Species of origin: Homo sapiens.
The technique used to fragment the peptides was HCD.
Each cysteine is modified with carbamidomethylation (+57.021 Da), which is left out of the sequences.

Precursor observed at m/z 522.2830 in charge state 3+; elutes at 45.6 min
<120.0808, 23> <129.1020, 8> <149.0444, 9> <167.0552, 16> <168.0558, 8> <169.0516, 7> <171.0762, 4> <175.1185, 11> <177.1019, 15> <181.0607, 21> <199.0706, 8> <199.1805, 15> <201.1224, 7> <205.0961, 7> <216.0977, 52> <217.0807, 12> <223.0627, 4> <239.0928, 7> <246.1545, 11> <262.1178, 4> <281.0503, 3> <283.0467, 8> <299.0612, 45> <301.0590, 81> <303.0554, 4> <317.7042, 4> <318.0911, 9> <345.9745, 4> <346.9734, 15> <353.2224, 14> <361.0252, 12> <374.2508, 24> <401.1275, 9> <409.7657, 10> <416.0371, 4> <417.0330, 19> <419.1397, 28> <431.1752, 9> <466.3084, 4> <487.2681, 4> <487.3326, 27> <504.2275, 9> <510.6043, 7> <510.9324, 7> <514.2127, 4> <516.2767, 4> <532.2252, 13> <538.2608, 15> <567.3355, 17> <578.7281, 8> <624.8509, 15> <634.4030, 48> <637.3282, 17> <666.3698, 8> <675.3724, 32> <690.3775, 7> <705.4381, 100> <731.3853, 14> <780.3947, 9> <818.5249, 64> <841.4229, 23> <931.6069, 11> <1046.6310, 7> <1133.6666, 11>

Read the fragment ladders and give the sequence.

Converting the precursor at m/z 522.2830 (3+) to neutral mass gives 1563.827 Da.

Here is the y series, read from the C-terminus and starting from water plus a proton (19.018):
y1 175.1185: +156.1007 = R
y2 246.1545: +71.0360 = A
y3 374.2508: +128.0963 = K
y4 487.3326: +113.0818 = L/I
y5 634.4030: +147.0704 = F
y6 705.4381: +71.0351 = A
y7 818.5249: +113.0868 = L/I
y8 931.6069: +113.0820 = L/I
y9 1046.6310: +115.0241 = D
y10 1133.6666: +87.0356 = S
From the last y ion to the whole peptide (MH+): 431.17 = a gap, not read here

Putting the steps together: [gap 431.17]SDLLAFLKAR. This is not a full sequence. Each L may be isoleucine.

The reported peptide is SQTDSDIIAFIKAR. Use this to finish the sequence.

SQTD accounts for the 431.17 gap (calc. 431.165).
The peptide's calculated mass is 1563.826 Da.

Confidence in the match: confident
Peak identities:
- 705.4381: y6
- 818.5249: y7
- 216.0977: b2
- 634.4030: y5
- 675.3724: y12++
- 419.1397: TDSD internal
- 487.3326: y4
- 374.2508: y3
- 120.0808: immonium F
- 567.3355: y10++
- 624.8509: y11++
- 353.2224: y6++
- 217.0807: TD internal
- 246.1545: y2
- 931.6069: y8
- 175.1185: y1
- 1133.6666: y10
- 409.7657: y7++
- 318.0911: DSD internal
- 431.1752: DSDI internal
- 666.3698: y12-H2O++
- 199.0706: b2-NH3
- 1046.6310: y9
- 466.3084: y8++
- 317.7042: y5++
- 516.2767: parent-H2O+++